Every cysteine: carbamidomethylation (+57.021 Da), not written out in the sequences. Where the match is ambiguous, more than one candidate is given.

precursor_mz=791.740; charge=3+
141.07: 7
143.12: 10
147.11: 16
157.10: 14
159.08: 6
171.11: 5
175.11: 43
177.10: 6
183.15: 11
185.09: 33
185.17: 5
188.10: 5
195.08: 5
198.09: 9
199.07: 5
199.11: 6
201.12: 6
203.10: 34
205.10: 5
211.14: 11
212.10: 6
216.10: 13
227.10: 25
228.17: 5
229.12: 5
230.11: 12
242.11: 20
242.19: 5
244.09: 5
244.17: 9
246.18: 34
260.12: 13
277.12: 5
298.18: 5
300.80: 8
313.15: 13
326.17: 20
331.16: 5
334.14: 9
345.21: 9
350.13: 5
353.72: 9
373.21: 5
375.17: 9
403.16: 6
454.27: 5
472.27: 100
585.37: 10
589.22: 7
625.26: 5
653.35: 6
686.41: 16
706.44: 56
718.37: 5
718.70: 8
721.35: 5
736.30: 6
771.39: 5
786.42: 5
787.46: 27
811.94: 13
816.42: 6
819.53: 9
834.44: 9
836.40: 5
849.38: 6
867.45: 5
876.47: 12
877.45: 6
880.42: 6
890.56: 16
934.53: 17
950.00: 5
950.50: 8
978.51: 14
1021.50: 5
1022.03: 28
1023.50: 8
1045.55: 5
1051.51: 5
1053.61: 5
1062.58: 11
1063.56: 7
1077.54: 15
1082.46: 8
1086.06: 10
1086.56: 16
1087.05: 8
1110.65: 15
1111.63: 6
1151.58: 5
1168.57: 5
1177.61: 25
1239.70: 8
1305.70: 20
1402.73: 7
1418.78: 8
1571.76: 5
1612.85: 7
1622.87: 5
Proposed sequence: TTQSGFEGFIKDQFTTLPEVK
Reliability: 99%
Elemental formula: C108H165N25O35; Theoretical neutral mass: 2372.1900 Da; Matched intensity: 63%; Protein: Uricase (Uox, P09118); Protein positions: 165-185; Taxon: Rattus norvegicus; Precursor neutral mass: 2372.198 Da; Stretches of unproven order: G8-F9, P18-E19
Fragment annotation:
* 147.11 = y1
* 175.11 = a2
* 177.10 = GF-CO internal
* 183.15 = LP-CO internal
* 185.09 = b2-H2O
* 188.10 = QS-CO internal
* 198.09 = QS-H2O internal
* 199.11 = PE-CO internal
* 201.12 = EV-CO internal
* 203.10 = b2
* 205.10 = GF internal
* 211.14 = LP internal
* 212.10 = TQ-H2O internal
* 216.10 = QS internal
* 227.10 = PE internal
* 228.17 = y2-H2O
* 229.12 = EV internal
* 230.11 = TQ internal
* 242.19 = IK internal
* 244.09 = DQ internal
* 246.18 = y2
* 277.12 = FE internal
* 313.15 = b3-H2O
* 326.17 = PEV internal
* 331.16 = b3
* 334.14 = GFE internal
* 454.27 = y4-H2O
* 472.27 = y4
* 585.37 = y5
* 653.35 = y11++
* 686.41 = y6
* 787.46 = y7
* 811.94 = y14++
* 867.45 = y15-H2O++
* 876.47 = y15++
* 934.53 = y8
* 950.00 = y16++
* 950.50 = y16++ iso1
* 978.51 = y17++
* 1022.03 = y18++
* 1045.55 = y9-NH3
* 1062.58 = y9
* 1077.54 = y19-NH3++
* 1086.06 = y19++
* 1086.56 = y19++ iso1
* 1177.61 = y10
* 1305.70 = y11
* 1418.78 = y12
* 1622.87 = y14

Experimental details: The sample analysed here came from Rattus norvegicus. The study asks how long-term dietary disulfiram changes the liver proteome in relation to its anti-obesity effects. Male Sprague-Dawley rats were fed standard diet alone or supplemented with a low or high dose of disulfiram for 12 weeks (8 per group). Livers were analysed by label-free proteomics. Conditions of this sample: strain: Sprague-Dawley; material: liver; treatment: disulfiram; dose: 100 mg/kg body weight; medium: standard diet; time: 12 weeks. Digestion of the proteins employed trypsin. The instrument in this experiment was Q Exactive; ions were fragmented by HCD.